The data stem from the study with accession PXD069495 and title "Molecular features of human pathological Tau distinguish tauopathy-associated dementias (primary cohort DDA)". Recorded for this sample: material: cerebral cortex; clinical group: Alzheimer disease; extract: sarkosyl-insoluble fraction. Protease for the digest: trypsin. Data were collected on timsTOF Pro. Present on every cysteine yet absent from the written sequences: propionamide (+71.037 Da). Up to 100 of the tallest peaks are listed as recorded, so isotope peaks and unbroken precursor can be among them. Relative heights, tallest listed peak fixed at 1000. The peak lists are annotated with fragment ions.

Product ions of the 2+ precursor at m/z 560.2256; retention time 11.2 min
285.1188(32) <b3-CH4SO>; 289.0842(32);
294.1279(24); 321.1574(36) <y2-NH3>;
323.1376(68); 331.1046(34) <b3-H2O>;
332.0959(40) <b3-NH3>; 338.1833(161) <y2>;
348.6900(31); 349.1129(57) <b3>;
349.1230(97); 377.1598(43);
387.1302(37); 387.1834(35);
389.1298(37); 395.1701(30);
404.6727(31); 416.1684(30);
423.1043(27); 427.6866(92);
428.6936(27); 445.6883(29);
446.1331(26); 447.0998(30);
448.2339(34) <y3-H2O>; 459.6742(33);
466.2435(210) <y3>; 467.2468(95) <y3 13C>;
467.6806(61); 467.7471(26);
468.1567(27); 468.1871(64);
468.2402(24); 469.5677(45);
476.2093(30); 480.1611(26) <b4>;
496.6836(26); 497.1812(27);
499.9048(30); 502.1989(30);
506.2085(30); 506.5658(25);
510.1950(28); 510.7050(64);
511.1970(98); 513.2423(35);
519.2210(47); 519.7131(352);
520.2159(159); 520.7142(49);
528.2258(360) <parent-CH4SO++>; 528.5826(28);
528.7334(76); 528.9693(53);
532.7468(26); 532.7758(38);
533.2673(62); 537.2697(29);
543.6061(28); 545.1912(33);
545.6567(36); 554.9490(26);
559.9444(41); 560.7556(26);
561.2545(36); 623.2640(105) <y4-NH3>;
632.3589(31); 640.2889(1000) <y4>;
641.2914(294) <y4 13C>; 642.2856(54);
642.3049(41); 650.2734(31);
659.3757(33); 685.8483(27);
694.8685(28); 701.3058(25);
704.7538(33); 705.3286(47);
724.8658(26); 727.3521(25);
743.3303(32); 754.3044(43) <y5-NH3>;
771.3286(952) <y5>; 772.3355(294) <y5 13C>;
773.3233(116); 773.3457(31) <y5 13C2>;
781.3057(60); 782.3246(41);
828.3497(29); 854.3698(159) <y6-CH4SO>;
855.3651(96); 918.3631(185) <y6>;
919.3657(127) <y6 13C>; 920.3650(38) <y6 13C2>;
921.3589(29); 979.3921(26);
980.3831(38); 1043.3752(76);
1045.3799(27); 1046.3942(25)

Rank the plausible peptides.
SNM[+15.9949]MCQYR - 99%